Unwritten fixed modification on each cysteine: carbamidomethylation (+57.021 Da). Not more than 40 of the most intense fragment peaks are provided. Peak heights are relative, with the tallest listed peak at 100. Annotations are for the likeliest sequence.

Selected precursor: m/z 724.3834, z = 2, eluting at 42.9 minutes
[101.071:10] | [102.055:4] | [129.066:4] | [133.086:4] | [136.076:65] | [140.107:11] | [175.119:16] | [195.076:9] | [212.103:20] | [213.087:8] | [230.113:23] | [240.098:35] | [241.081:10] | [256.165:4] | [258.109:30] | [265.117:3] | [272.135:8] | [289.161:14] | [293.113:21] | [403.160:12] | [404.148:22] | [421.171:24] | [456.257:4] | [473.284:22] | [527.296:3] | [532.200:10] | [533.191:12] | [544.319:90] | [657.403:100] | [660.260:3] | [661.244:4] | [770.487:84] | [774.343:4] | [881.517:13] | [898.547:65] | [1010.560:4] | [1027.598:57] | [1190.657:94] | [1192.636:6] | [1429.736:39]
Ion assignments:
a1: 101.071
imm E: 102.055
imm Y: 136.076
y1: 175.119
a2: 230.113
b2-18: 240.098
b2-17: 241.081
AK[+56.0262] internal: 256.165
b2: 258.109
EY-28 internal: 265.117
y2-17: 272.135
y2: 289.161
EY internal: 293.113
b3-18: 403.160
b3-17: 404.148
b3: 421.171
y3-17: 456.257
y3: 473.284
y4-17: 527.296
b4-18: 532.200
b4-17: 533.191
y4: 544.319
y5: 657.403
b5-18: 660.260
b5-17: 661.244
y6: 770.487
y7-17: 881.517
y7: 898.547
y8-17: 1010.560
y8: 1027.598
y9: 1190.657
Plausible peptides:
1. QEYEQLIAK[+56.0262]NR	90%
Modified residues: propionylation on K9 | Formula: C63H102N18O21 | Share of listed intensity explained: 89% | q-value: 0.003 | Protein: Keratin, type I cytoskeletal 9 (KRT9, P35527) | Position in protein: 328-338 | Organism: Homo sapiens | Measured neutral mass: 1446.752 Da | Residues the ladder does not order: Q1-E2

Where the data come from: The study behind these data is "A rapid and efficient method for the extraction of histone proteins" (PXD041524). The biological source of the sample is Saccharomyces cerevisiae. The study develops a filter-aided sample preparation method using acidified ethanol to extract histones from yeast and mammalian cells, aiming to preserve histone integrity and prevent H3 N-terminal clipping. Histone modifications are then profiled by LC-MS/MS, including in fungal clinical isolates available in small amounts. Enzyme: trypsin. Instrument of acquisition: Q Exactive HF.